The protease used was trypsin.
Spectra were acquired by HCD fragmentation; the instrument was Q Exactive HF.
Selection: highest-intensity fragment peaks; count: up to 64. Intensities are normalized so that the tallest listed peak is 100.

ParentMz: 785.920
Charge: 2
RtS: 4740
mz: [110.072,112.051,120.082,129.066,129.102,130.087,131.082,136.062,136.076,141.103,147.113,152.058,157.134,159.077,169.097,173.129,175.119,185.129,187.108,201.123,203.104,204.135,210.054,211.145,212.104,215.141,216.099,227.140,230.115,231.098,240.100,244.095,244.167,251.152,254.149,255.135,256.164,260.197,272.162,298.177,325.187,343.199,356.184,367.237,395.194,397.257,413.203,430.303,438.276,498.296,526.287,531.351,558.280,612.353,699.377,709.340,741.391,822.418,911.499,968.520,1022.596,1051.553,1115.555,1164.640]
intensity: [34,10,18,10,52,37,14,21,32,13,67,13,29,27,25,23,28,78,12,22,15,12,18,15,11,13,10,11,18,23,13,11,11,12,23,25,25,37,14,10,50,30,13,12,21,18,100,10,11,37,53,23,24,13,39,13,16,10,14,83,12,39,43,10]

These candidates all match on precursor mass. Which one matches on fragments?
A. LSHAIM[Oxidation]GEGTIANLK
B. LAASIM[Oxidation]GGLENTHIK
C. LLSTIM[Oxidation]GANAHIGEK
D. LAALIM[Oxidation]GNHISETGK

Candidate B. The b and y ions that match come to 3 for A, 12 for B, 1 for C and 4 for D.

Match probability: 0.99
Fragment matches:
110.072  imm. H
129.102  y1-H2O
130.087  y1-NH3
131.082  internal AS-CO
147.113  y1
157.134  a2
159.077  internal AS
173.129  internal SI-CO
185.129  b2
201.123  internal SI
212.104  internal AAS-H2O
216.099  internal NT
230.115  internal AAS
244.095  internal EN
251.152  internal HI
254.149  internal ASI-H2O
256.164  b3
260.197  y2
272.162  internal ASI
325.187  b4-H2O
343.199  b4
397.257  y3
438.276  b5-H2O
558.280  y10++
612.353  y5
741.391  y6
911.499  y8
968.520  y9
1051.553  y10-CH4SO
1115.555  y10
1164.640  y11-CH4SO